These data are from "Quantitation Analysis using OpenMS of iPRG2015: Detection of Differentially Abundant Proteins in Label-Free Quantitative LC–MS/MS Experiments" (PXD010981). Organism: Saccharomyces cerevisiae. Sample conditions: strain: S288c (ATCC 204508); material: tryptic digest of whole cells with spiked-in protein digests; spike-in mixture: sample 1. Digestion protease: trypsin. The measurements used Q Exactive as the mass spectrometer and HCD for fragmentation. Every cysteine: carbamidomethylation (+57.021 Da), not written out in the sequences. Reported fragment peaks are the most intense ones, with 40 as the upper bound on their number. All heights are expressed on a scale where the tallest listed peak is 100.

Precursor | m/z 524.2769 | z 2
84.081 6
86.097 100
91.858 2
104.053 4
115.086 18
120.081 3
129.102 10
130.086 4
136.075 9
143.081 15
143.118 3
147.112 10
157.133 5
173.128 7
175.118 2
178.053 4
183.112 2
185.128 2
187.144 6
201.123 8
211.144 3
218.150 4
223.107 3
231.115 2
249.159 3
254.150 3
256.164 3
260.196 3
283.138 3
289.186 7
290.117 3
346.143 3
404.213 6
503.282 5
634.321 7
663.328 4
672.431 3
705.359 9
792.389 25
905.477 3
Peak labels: 147.11 [y1 +K], 218.15 [y2 +A], 289.19 [y3 +A], 404.21 [y4 +D], 503.28 [y5 +V], 634.32 [y6 +M], 705.36 [y7 +A], 792.39 [y8 +S], 905.48 [y9 +I], 143.08 [b2 +AA], 256.16 [b3 +I], 129.10 [y1-H2O], 130.09 [y1-NH3], 201.12 [y2-NH3], 115.09 [a2], 157.13 [internal AI-CO], 185.13 [internal AI], 231.12 [internal MV], 290.12 [internal SAM], 346.14 [internal MVD], 84.08 [K-NH3 immonium], 86.10 [L/I immonium], 104.05 [M immonium]
Candidate sequences:
1. AAISAMVDAAK - high
Explained intensity: 80%
Bonds covered: 9 of 10
Protein: Elongation factor 3A (YEF3, P16521)
Location: 151-161
Organism: Saccharomyces cerevisiae
Measured neutral mass: 1046.539 Da
Residues whose order the peaks leave open: none